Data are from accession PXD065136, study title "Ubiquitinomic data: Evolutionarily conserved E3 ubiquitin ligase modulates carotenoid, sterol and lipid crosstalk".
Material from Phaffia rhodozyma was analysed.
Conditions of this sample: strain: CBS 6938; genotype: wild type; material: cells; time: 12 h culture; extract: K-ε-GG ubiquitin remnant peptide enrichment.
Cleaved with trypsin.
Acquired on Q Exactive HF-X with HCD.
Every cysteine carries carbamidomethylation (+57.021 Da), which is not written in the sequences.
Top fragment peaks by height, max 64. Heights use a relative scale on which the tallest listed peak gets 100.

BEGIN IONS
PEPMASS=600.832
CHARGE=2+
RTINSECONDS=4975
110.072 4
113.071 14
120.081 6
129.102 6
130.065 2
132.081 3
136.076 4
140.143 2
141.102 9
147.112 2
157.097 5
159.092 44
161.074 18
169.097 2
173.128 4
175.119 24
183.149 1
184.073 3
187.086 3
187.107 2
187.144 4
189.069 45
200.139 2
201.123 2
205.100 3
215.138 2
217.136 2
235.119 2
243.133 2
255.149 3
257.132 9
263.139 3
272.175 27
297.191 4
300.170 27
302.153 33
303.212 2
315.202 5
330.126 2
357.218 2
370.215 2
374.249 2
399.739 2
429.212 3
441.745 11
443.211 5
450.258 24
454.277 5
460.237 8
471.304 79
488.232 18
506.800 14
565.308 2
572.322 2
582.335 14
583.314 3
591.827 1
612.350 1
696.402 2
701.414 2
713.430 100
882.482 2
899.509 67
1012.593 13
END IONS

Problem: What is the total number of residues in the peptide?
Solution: Length: 10 residues.

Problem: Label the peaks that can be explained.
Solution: 141.102 = PA-CO internal; 159.092 = W immonium; 161.074 = a2; 169.097 = PA internal; 175.119 = y1; 189.069 = b2; 200.139 = AK internal; 215.138 = IE-CO internal; 243.133 = IE internal; 272.175 = LW-CO internal; 297.191 = PAK internal; 300.170 = LW internal; 302.153 = b3; 303.212 = y2; 357.218 = y6²⁺; 374.249 = y3; 429.212 = WIE internal; 441.745 = y7-NH3²⁺; 450.258 = y7²⁺; 454.277 = y4-NH3; 460.237 = a4; 471.304 = y4; 488.232 = b4; 506.800 = y8²⁺; 572.322 = y9²⁺; 582.335 = y5-H2O; 591.827 = p-H2O²⁺; 696.402 = y6-NH3; 713.430 = y6; 882.482 = y7-NH3; 899.509 = y7; 1012.593 = y8

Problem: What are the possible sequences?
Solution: GMLWIEPAKR
Assignment confidence: 99%

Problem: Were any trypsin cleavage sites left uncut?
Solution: Cleavage did not occur after K9; the total is 1.

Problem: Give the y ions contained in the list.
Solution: y1, y2, y3, y4, y6, y7, y8 and y9.

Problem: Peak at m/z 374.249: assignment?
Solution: The signal at m/z 374.249 is annotated y3: the last 3 residues (AKR), charge 1+.

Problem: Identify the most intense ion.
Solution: m/z 713.430 corresponds to y6, i.e. the last 6 residues (IEPAKR), charge 1+.